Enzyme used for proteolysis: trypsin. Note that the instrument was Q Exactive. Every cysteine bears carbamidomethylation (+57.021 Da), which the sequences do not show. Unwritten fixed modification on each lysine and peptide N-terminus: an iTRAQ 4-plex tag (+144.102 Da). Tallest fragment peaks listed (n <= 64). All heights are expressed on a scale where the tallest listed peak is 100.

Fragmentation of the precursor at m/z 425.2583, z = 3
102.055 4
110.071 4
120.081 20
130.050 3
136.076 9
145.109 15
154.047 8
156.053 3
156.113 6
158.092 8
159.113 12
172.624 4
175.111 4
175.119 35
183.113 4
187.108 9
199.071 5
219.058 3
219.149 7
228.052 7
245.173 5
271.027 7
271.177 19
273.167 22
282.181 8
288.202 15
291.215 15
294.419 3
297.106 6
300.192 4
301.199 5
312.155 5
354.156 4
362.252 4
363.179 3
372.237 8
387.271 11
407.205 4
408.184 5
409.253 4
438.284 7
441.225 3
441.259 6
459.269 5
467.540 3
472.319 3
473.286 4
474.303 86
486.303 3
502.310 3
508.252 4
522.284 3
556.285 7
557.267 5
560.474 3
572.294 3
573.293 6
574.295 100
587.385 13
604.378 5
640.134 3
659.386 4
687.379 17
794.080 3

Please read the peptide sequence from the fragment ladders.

For the precursor at m/z 425.2583 in charge state 3+, the neutral mass is 1272.753 Da.

Starting from water plus a proton (19.018), the y series reads from the C-terminus:
y1 175.119: +156.101 = R
y2 288.202: +113.083 = L/I
y3 387.271: +99.069 = V
y4 474.303: +87.032 = S
y5 587.385: +113.082 = L/I
End of the y ladder to MH+: 686.38 = unidentified residues

b series, read from the N-terminus, beginning at a proton (1.007):
b1 273.167: +272.160 = Q with the terminal +144.10
b2 372.237: +99.070 = V
b3 459.269: +87.032 = S
b4 574.295: +115.026 = D
b5 687.379: +113.084 = L/I

QVSDLISVLR, calculated mass 1272.752 Da, is the peptide that was matched. The masses do not tell L from I, so that choice is not read from the ladders.

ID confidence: 0.99
Matched peaks: cleaved tag 145.109; y1-NH3 158.092; int VS-CO 159.113; y1 175.119; int VS 187.108; a1 245.173; y2-NH3 271.177; b1 273.167; int ISV-H2O 282.181; y2 288.202; int ISV 300.192; b2 372.237; y3 387.271; b3-H2O 441.259; b3 459.269; y4 474.303; b4-H2O 556.285; b4-NH3 557.267; b4 574.295; y5 587.385; a5 659.386; b5 687.379